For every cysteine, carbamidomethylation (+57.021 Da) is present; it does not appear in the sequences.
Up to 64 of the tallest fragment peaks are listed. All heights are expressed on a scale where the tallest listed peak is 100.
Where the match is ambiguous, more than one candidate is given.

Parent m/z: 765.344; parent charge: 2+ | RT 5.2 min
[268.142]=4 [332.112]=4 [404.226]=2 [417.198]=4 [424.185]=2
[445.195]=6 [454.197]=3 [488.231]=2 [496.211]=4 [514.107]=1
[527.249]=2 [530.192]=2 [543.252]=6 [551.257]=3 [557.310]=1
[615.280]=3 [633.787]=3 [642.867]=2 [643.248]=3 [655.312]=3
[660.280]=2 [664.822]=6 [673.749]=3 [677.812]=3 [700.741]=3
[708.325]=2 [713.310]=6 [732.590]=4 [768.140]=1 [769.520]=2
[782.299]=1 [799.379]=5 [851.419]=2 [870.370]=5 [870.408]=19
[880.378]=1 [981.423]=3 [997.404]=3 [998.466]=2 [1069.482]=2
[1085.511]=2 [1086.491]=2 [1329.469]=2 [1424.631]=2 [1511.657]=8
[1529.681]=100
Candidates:
#1 DSELSQAHEETQR (0.99)
Mods: none; Monoisotopic mass: 1528.6754 Da; Protein's organism: Mus musculus; Measured neutral mass: 1528.673 Da; Cleavage: one end was not made by the enzyme; Order not shown by the fragments: D1-E3, H8-E9, T11-R13
Fragment annotation: 332.112 b3; 404.226 y3; 417.198 a4; 445.195 b4; 543.252 y9(2+); 643.248 b6-17; 655.312 y11-18(2+); 660.280 b6; 713.310 b7-18; 799.379 y6; 870.408 y7; 981.423 y8-17; 997.404 b9; 998.466 y8; 1085.511 y9; 1529.681 p

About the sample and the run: The sample analysed here came from Mus musculus. Enzymatic digestion was performed using trypsin.